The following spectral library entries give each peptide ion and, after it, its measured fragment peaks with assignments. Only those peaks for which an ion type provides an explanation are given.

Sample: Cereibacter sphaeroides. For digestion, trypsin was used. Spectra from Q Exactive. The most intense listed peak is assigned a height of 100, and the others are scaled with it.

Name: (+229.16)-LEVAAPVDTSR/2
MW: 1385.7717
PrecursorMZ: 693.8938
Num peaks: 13
112.087 26 imm(R-NH3)
175.119 39 y1
230.170 97 tag ion
315.259 45 a1
343.253 40 b1
363.198 100 y3
472.296 76 b2
571.365 50 b3
642.400 80 b4
674.344 52 y6
713.436 62 b5
1024.583 26 b8
1044.528 35 y10
Confidence: confident

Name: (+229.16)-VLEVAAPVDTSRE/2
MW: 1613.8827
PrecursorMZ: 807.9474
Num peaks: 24
112.087 5 imm(R-NH3)
230.170 100 tag ion
287.134 12 y2-NH3
301.243 48 a1
304.160 7 y2
312.155 20 int(PVD)
329.238 63 b1
345.189 5 int(TSR)
442.322 28 b2
492.240 73 y4
543.369 12 a3
571.364 64 b3
670.432 31 b4
734.422 6 b12^2
741.469 45 b5
786.363 8 y7-NH3
803.387 13 y7
812.505 38 b6
874.423 8 y8
945.459 14 y9
1044.528 14 y10
1123.647 6 b9
1173.570 6 y11
1286.653 18 y12
Confidence: confident